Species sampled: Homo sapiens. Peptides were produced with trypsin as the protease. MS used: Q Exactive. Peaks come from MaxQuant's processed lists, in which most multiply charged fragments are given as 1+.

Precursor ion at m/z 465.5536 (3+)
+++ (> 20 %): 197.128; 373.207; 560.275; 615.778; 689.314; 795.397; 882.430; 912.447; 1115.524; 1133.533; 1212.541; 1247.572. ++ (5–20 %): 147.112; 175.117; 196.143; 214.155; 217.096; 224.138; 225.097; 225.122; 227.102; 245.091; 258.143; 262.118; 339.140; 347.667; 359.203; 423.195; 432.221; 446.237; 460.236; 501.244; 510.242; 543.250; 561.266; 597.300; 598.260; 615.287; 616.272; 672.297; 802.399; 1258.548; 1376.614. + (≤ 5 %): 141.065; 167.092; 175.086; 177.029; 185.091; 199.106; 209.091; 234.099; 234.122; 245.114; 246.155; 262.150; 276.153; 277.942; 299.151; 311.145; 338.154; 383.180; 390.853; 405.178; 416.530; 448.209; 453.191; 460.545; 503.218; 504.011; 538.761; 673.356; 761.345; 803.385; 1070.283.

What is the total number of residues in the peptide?
13 residues long.

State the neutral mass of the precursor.
Neutral mass: 1393.639 Da; formula: (m/z − 1.00728) × 3.

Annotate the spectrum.
147.112 (y1 +K), 276.153 (y2 +E), 373.207 (y3 +P), 460.236 (y4 +S), 597.300 (y5 +H), 299.151 (y5 2+), 795.397 (y7 +PT), 882.430 (y8 +S), 510.242 (y9 2+ +H), 538.761 (y10 2+ +G), 1133.533 (y11 +G), 1247.572 (y12 +N), 416.530 (y12 3+), 262.118 (b2 +FN), 258.143 (y2-H2O), 501.244 (y9-H2O 2+), 1115.524 (y11-H2O), 615.287 (y12-H2O 2+), 245.091 (b2-NH3), 503.218 (b10-NH3 2+), 615.778 (b12-H2O 2+), 234.122 (a2), 339.140 (int. GGHS), 423.195 (int. HSPT)

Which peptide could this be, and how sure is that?
FNGGHSPTHSPEK (high, 99%)